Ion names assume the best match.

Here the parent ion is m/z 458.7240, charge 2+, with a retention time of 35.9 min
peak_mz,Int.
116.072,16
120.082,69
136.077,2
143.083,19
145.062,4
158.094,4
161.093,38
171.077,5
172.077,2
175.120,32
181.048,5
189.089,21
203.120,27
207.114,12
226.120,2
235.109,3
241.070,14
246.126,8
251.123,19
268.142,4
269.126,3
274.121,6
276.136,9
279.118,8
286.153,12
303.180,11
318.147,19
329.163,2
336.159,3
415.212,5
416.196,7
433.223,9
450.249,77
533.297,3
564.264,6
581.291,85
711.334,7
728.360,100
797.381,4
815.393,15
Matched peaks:
- y1, 175.120
- y2, 303.180
- y3, 450.249
- y4, 581.291
- y5, 728.360
- y6, 815.393
- b2, 189.089
- b3, 336.159
- y1-17, 158.094
- y2-17, 286.153
- y3-17, 433.223
- y4-17, 564.264
- y5-17, 711.334
- y6-18, 797.381
- b2-18, 171.077
- b3-18, 318.147
- a2, 161.093
- internal SF-28, 207.114
- internal SF, 235.109
- internal FM-28, 251.123
- internal FQ, 276.136
- internal FM, 279.118
- F immonium, 120.082
Possible identities:
1. TSFMFQR, confident, 99%
PTMs: none | Error: +6.7 ppm | Stretches of unproven order: none

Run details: Organism of origin: Homo sapiens. The fragments were produced by HCD.